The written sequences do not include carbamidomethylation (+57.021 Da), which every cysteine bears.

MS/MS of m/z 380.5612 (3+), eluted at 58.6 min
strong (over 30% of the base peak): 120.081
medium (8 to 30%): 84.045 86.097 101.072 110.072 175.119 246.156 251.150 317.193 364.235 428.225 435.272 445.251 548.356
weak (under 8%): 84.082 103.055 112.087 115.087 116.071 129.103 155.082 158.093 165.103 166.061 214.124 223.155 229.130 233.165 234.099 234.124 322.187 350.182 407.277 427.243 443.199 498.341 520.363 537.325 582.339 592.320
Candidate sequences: {"IHLALFQAAR": "99%"}
Calculated mass: 1138.6611 Da
Mass error: +0.6 ppm
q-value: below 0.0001
Source protein: DUF547 domain-containing protein (MXAN_6490, Q1CYB1)
Organism: Myxococcus xanthus
Observed mass: 1138.662 Da
Peak assignments: y1 (175.119) | y2 (246.156) | y3 (317.193) | y4 (445.251) | y5 (592.320) | b2 (251.150) | b3 (364.235) | b4 (435.272) | b5 (548.356) | y1-NH3 (158.093) | y2-NH3 (229.130) | y4-H2O (427.243) | y4-NH3 (428.225) | a2 (223.155) | a4 (407.277) | a5 (520.363) | internal HLA (322.187) | Q-NH3 immonium (84.045) | L/I immonium (86.097) | Q immonium (101.072) | H immonium (110.072) | R-NH3 immonium (112.087) | F immonium (120.081)

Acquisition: The sample was prepared from Myxococcus xanthus DK 1622. Conditions of this sample: strain: DK1622 derivative. Digestion of the proteins employed trypsin. Tandem mass spectra were obtained on Q Exactive.